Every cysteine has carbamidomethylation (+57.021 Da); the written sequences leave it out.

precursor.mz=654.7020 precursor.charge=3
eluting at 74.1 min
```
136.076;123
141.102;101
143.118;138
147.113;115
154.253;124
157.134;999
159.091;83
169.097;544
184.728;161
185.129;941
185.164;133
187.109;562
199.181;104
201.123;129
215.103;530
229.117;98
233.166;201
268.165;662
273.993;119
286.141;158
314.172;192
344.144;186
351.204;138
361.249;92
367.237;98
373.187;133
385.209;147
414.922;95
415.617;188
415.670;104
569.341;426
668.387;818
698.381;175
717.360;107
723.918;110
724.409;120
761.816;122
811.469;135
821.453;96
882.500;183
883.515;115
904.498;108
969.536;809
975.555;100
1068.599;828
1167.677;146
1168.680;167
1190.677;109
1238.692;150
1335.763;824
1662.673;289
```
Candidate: IAVDVEPAVVSALEHATLK
Assignment confidence: 99%
Modified residues: none | Calculated monoisotopic mass: 1961.0833 Da | Protein: RE01590p (Dmel\CG13126, Q9VL60) | Residues: 23-41 | Species: Drosophila melanogaster | Order taken from the database: I1-A2, V3-E6, P7-A8, H15-A16, T17-L18
Peak identities: 141.102 = int. PA-CO | 147.113 = y1 | 157.134 = a2 | 169.097 = int. PA | 185.129 = b2 | 187.109 = int. VS | 201.123 = int. VE-CO | 215.103 = int. VD | 229.117 = int. VE | 268.165 = int. PAV | 286.141 = int. AVD | 314.172 = int. VDV | 344.144 = int. DVE | 361.249 = y3 | 367.237 = int. PAVV | 385.209 = int. AVDV | 569.341 = y5 | 668.387 = y13++ | 698.381 = y6 | 811.469 = y7 | 882.500 = y8 | 969.536 = y9 | 975.555 = b10-H2O | 1068.599 = y10 | 1167.677 = y11 | 1168.680 = y11 13C | 1335.763 = y13

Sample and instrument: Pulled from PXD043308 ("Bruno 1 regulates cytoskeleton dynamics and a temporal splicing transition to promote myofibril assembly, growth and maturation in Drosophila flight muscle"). The sample is from Drosophila melanogaster. Conditions of this sample: material: flight muscle. Digestion protease: trypsin. The instrument was Q Exactive HF, and the fragmentation method was HCD.